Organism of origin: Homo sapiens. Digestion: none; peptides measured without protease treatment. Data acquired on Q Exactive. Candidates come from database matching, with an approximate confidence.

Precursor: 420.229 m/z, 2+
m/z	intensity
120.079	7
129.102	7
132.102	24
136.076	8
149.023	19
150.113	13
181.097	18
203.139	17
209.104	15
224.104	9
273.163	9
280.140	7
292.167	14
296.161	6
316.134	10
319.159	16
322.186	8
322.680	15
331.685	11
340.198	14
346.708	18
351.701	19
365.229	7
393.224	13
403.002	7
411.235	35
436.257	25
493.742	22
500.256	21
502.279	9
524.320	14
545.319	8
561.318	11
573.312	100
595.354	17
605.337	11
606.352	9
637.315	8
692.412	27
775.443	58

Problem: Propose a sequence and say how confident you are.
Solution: M[Oxidation]PAIAHAL [99%]

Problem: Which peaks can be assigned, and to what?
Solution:
| m/z | ion |
|---|---|
| 132.10 | y1 |
| 181.10 | b2-CH4SO |
| 203.14 | y2 |
| 280.14 | internal AHA |
| 316.13 | b3 |
| 319.16 | b6++ |
| 322.19 | y3-H2O |
| 340.20 | y3 |
| 346.71 | y7++ |
| 393.22 | y4-H2O |
| 411.24 | y4 |
| 436.26 | b5-CH4SO |
| 500.26 | b5 |
| 524.32 | y5 |
| 561.32 | internal PAIAHA |
| 573.31 | b6-CH4SO |
| 595.35 | y6 |
| 637.32 | b6 |
| 692.41 | y7 |

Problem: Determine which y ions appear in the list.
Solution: y1, y2, y3, y4, y5, y6 and y7.